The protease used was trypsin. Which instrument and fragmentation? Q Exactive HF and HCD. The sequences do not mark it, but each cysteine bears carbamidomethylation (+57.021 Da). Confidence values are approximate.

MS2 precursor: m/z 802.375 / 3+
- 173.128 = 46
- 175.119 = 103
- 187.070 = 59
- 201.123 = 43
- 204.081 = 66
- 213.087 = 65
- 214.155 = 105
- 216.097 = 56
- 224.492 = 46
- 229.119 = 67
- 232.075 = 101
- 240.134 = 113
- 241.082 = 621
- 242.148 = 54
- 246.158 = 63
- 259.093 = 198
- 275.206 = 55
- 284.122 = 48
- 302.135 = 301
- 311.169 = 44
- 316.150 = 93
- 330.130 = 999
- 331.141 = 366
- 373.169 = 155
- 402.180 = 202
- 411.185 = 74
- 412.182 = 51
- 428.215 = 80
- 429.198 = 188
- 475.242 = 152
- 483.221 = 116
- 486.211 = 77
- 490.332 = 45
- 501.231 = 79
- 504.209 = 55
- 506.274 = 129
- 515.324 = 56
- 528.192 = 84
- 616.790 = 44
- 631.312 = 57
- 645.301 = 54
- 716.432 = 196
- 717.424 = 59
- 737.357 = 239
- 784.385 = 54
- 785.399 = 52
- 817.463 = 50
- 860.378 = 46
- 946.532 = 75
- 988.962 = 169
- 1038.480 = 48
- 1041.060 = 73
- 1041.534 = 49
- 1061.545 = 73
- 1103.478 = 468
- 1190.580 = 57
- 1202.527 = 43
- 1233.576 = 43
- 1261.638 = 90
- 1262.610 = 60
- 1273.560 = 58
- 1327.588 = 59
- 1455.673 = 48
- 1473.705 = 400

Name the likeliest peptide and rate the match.
1) (ac)-TDAVGSIDMPDAEDETPESKKK, 0.99

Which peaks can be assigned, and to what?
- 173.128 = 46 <int. SI-CO>
- 175.119 = 103 <?>
- 187.070 = 59 <int. DA>
- 201.123 = 43 <int. SI>
- 204.081 = 66 <?>
- 213.087 = 65 <int. PD>
- 214.155 = 105 <?>
- 216.097 = 56 <?>
- 224.492 = 46 <?>
- 229.119 = 67 <int. ID>
- 232.075 = 101 <?>
- 240.134 = 113 <?>
- 241.082 = 621 <b2-H2O>
- 242.148 = 54 <?>
- 246.158 = 63 <?>
- 259.093 = 198 <b2>
- 275.206 = 55 <y2>
- 284.122 = 48 <int. PDA>
- 302.135 = 301 <a3>
- 311.169 = 44 <?>
- 316.150 = 93 <int. SID>
- 330.130 = 999 <b3>
- 331.141 = 366 <?>
- 373.169 = 155 <int. GSID>
- 402.180 = 202 <?>
- 411.185 = 74 <b4-H2O>
- 412.182 = 51 <?>
- 428.215 = 80 <?>
- 429.198 = 188 <b4>
- 475.242 = 152 <?>
- 483.221 = 116 <?>
- 486.211 = 77 <b5>
- 490.332 = 45 <y4>
- 501.231 = 79 <?>
- 504.209 = 55 <?>
- 506.274 = 129 <?>
- 515.324 = 56 <?>
- 528.192 = 84 <int. PDAED>
- 616.790 = 44 <?>
- 631.312 = 57 <y11(2+)>
- 645.301 = 54 <?>
- 716.432 = 196 <y6>
- 717.424 = 59 <?>
- 737.357 = 239 <y13(2+)>
- 784.385 = 54 <?>
- 785.399 = 52 <?>
- 817.463 = 50 <y7>
- 860.378 = 46 <y15(2+)>
- 946.532 = 75 <y8>
- 988.962 = 169 <y18(2+)>
- 1038.480 = 48 <y19(2+)>
- 1041.060 = 73 <?>
- 1041.534 = 49 <?>
- 1061.545 = 73 <y9>
- 1103.478 = 468 <?>
- 1190.580 = 57 <y10>
- 1202.527 = 43 <?>
- 1233.576 = 43 <?>
- 1261.638 = 90 <y11>
- 1262.610 = 60 <?>
- 1273.560 = 58 <?>
- 1327.588 = 59 <?>
- 1455.673 = 48 <y13-H2O>
- 1473.705 = 400 <y13>

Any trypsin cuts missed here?
2 missed: after K20 and K21.